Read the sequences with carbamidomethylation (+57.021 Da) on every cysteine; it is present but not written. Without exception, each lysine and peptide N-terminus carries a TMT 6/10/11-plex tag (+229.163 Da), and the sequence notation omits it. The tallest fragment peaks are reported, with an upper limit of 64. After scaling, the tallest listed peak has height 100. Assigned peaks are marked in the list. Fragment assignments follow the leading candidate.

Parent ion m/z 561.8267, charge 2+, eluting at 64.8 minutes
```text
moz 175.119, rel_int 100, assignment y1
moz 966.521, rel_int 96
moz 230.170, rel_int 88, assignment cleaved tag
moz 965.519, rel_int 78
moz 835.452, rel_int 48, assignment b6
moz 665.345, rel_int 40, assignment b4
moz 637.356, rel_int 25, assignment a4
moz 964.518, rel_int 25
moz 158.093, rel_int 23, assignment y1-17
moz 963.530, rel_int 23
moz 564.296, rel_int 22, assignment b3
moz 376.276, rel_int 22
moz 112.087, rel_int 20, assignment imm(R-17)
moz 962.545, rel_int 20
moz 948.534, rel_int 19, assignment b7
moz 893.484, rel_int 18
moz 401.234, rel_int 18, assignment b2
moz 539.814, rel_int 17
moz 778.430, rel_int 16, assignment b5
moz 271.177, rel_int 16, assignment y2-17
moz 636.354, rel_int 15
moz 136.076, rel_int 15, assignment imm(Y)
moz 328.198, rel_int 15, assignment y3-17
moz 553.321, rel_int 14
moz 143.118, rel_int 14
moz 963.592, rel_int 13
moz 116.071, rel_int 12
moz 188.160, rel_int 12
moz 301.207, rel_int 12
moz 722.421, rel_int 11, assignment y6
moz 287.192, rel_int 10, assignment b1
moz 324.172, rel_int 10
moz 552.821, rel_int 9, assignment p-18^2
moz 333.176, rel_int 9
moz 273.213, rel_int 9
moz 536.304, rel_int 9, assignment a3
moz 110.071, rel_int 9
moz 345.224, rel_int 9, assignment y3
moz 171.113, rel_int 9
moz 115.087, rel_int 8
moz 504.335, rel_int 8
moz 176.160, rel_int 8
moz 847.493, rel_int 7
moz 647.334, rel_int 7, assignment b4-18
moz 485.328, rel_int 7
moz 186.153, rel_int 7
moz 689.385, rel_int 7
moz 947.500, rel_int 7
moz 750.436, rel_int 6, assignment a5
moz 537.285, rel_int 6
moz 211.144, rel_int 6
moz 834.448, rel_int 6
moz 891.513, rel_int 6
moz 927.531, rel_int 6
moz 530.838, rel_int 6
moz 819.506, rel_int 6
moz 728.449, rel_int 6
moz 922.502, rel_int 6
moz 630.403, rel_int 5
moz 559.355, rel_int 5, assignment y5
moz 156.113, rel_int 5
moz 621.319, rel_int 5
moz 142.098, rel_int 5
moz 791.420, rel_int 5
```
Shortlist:
* GNYTLGLR (0.99)
Modifications: only the fixed ones; Calculated monoisotopic mass: 1121.6396 Da; Mass error: -0.7 ppm; Backbone bonds with an ion: 7 of 7; Protein: Large ribosomal subunit protein uL5 (rplE, Q31L19); Taxon: Synechococcus elongatus; Observed mass: 1121.639 Da; Residues the ladder does not order: none

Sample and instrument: The analysed material came from Synechococcus elongatus PCC 7942 = FACHB-805. Sample conditions: strain: PCC 7942; time: dusk; extract: insoluble pellet fraction. Digestion was done with trypsin. The measurements used Orbitrap Fusion Lumos as the mass spectrometer and HCD for fragmentation.